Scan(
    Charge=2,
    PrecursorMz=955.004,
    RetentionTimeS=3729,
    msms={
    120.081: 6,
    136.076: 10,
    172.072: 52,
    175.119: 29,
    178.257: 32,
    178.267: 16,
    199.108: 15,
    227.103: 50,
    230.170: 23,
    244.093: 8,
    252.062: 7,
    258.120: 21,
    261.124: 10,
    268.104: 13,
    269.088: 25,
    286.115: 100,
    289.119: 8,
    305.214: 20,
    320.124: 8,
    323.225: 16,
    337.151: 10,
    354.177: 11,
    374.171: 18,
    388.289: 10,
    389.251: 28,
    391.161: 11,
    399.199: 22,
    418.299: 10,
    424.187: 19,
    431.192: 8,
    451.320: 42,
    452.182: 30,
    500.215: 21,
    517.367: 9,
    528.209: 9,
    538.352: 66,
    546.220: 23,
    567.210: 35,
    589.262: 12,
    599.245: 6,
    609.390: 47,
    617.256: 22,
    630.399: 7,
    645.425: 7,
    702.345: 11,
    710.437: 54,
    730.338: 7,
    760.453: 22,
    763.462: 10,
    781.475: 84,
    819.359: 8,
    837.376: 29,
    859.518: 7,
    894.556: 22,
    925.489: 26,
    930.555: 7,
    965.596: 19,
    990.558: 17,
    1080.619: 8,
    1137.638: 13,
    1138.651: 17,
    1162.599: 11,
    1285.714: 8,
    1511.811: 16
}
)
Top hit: NGNLPEFGDAIATASK(tmtpro), very high
Molecular formula: C77[13C]7H134N20[15N]2O28
Calculated mass: 1907.9913 Da
Cleavages seen: 12 of 15
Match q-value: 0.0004
Neutral mass: 1907.993 Da
What each peak is:
286.12	b3
781.48	y5
538.35	y2
710.44	y4
172.07	b2
227.10	PE internal
609.39	y3
451.32	y1
269.09	b3-NH3
546.22	PEFGD internal
399.20	b4
894.56	y6
617.26	PEFGDA internal
258.12	a3
305.21	tag ion
965.60	y7
374.17	PEF internal
1138.65	y9 M+1
199.11	PE-CO internal
268.10	b3-H2O
1137.64	y9
391.16	FGDA internal
763.46	y5-H2O
320.12	FGD internal
244.09	GDA internal
431.19	PEFG internal
1080.62	y8
120.08	immonium F

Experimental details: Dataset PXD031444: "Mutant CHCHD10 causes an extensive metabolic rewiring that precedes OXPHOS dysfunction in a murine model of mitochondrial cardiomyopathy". The biological material was derived from Mus musculus. The sample: material: heart. Cleaved with trypsin. Measured on Orbitrap Fusion Lumos (HCD).